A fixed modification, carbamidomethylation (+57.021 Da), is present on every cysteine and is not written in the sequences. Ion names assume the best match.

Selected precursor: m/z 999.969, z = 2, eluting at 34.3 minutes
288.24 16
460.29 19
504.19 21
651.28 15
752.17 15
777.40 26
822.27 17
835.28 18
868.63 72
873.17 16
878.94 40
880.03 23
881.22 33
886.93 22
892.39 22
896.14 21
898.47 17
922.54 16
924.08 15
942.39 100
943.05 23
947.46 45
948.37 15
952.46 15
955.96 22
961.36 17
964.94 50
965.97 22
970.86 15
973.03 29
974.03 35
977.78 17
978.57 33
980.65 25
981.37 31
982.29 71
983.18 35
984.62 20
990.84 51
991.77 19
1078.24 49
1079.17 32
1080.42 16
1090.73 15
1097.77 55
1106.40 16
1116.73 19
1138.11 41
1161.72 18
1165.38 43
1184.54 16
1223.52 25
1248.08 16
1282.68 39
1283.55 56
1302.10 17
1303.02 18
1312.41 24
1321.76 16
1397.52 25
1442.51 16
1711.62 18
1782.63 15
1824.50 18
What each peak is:
y2 288.24
y5 651.28
y14++ 822.27
y15++ 886.93
y8 982.29
y8 iso1 983.18
precursor-H2O++ 990.84
y9-NH3 1080.42
y9 1097.77
y11 1283.55
y12 1397.52
b15 1711.62
Candidate sequences:
1. ILEFVNGEDDSETFDIR (prob. 0.99)
Mods: none; Elemental formula: C87H131N21O33; Intensity explained: 23%

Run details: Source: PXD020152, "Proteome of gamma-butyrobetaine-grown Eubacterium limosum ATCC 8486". The biological source of the sample is Eubacterium limosum. Sample details: strain: ATCC 8486; genome: CP019962.1; material: cells; treatment: gamma-butyrobetaine as growth substrate; dose: 50 mM; medium: defined anaerobic low salt medium. The sample was digested using trypsin. Instrument: Orbitrap Fusion. Fragment masses are of low resolution, good to about 0.5 m/z.